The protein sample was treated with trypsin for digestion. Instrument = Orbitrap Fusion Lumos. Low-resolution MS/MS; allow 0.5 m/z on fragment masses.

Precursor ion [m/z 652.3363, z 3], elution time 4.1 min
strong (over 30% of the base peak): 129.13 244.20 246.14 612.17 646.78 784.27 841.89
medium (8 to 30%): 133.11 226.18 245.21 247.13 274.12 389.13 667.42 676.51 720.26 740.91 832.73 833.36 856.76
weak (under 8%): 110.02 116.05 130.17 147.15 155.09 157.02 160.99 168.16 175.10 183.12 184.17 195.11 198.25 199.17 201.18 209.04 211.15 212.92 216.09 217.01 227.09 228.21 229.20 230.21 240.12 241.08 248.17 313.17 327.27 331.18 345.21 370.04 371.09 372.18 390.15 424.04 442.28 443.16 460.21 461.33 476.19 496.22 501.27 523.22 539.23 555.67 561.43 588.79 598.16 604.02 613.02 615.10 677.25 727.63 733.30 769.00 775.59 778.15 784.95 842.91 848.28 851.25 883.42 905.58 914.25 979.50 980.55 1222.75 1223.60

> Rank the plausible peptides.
{"C[Carbamidomethyl]IDSKEPIERPEEKPK": "99%"}

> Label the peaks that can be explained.
129.13: y1-H2O
133.11: a1
147.15: y1
226.18: y2-H2O
244.20: y2
246.14: a2
274.12: b2
371.09: b3-H2O
372.18: y3
389.13: b3
390.15: b3 13C
476.19: b4
501.27: y4
612.17: y10++
667.42: y11-H2O++
676.51: y11++
733.30: b6
740.91: y12++
784.27: y13++
832.73: y14-H2O++ or y14-NH3++
841.89: y14++
856.76: b14++
1222.75: y10

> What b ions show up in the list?
b2, b3, b4, b6 and b14.

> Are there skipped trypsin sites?
The sequence shows 1: after K5.

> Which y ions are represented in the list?
y1, y2, y3, y4, y10, y11, y12, y13 and y14.

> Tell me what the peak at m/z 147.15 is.
m/z: 147.15 | Ion: y1 | Description: the last residue (K), charge 1+